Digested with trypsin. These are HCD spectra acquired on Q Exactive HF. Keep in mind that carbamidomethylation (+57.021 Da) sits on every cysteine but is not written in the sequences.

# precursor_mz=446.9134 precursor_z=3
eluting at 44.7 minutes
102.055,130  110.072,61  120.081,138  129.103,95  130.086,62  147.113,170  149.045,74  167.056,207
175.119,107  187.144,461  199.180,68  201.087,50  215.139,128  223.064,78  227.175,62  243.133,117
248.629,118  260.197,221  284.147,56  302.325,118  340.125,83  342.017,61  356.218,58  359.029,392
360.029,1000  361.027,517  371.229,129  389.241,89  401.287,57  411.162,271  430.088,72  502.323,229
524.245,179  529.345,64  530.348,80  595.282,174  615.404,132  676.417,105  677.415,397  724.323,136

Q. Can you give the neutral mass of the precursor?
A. From (m/z − 1.00728) × 3 we get 1337.718 Da.

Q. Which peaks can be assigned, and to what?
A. [(411.16, "b4"), (502.32, "y4"), (260.20, "y2"), (524.25, "b5"), (595.28, "b6"), (147.11, "y1"), (724.32, "b7"), (615.40, "y5"), (102.06, "Imm-E"), (371.23, "y3-H2O"), (129.10, "y1-H2O"), (389.24, "y3"), (340.13, "b3"), (130.09, "y1-NH3"), (110.07, "Imm-H"), (356.22, "int ELL")]

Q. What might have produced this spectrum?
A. DSHAIAELLEIK
Confidence: 0.99

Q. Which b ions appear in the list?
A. b3, b4, b5, b6 and b7.